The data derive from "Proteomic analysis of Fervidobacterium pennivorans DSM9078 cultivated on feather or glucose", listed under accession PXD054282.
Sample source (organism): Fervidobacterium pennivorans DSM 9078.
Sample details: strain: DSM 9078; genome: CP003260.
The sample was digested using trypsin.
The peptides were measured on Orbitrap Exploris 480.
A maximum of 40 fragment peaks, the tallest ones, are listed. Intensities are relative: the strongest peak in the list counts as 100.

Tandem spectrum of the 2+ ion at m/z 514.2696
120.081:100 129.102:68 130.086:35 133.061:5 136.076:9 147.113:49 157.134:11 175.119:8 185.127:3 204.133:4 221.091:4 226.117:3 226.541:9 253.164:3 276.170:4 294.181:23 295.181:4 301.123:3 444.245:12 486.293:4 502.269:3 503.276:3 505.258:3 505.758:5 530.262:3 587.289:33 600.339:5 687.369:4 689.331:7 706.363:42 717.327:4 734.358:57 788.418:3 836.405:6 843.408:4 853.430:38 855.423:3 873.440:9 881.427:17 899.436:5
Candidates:
#1 RQSGTGFFK [near certain]
Precursor mass error: -0.0 ppm
Bonds covered: 4 of 8
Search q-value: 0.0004
Source protein: Cell division protein FtsA (Ferpe_0379, H9UAH6)
Order taken from the database: R1-T5
Fragment ions: 120.081 [immonium F], 129.102 [y1-H2O], 130.086 [y1-NH3], 147.113 [y1], 276.170 [y2-H2O], 294.181 [y2], 505.758 [p-NH3++], 530.262 [b5], 587.289 [b6], 706.363 [a7], 717.327 [b7-NH3], 734.358 [b7], 853.430 [a8], 881.427 [b8]